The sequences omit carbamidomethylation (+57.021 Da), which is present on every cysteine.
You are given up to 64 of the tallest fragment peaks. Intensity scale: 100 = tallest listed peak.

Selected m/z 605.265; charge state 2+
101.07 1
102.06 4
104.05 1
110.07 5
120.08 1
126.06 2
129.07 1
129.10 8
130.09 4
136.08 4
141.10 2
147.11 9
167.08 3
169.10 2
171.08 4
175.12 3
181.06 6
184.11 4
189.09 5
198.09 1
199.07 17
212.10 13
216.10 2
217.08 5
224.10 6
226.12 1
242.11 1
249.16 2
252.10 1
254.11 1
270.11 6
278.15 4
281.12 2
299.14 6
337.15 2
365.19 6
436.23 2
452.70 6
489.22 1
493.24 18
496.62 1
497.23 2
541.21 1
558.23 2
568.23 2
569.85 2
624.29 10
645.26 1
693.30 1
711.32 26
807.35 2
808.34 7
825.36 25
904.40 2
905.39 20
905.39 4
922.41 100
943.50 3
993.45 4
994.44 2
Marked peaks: y1 = 147.11, y2 = 278.15, y3 = 365.19, y4 = 436.23, y5 = 493.24, y6 = 624.29, y7 = 711.32, y8 = 825.36, y9 = 922.41, y10 = 993.45, y10++ = 497.23, b2 = 217.08, y1-H2O = 129.10, y1-NH3 = 130.09, y7-H2O = 693.30, y8-H2O = 807.35, y8-NH3 = 808.34, y9-H2O = 904.40, y9-NH3 = 905.39, y9-H2O++ = 452.70, b2-H2O = 199.07, b3-H2O = 270.11, b6-H2O = 568.23, a1 = 102.06, a2 = 189.09, int(GA-CO) = 101.07, int(GA) = 129.07, int(AP-CO) = 141.10, int(AP) = 169.10, int(PN-CO) = 184.11, int(GAS-H2O) = 198.09, int(PN) = 212.10, int(GAS) = 216.10, int(PNS-H2O) = 281.12, int(PNS) = 299.14, int(PNSMGA) = 558.23, imm M = 104.05
Match: ESAPNSMGASMK
Estimated probability: 99%
Also possible: -
PTMs: none; Elemental formula: C47H80N14O19S2; Explained intensity: 85%; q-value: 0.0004; Precursor neutral mass: 1208.515 Da; Stretches of unproven order: E1-S2

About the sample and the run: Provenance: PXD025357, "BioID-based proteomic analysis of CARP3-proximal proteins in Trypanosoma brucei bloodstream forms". Organism: Trypanosoma brucei. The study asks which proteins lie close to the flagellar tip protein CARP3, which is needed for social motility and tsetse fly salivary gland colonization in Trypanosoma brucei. The sample: material: cells; time: bloodstream form. Digestion was done with trypsin. Spectra from Q Exactive. Charge deconvolution was applied to those fragments whose charge was readable.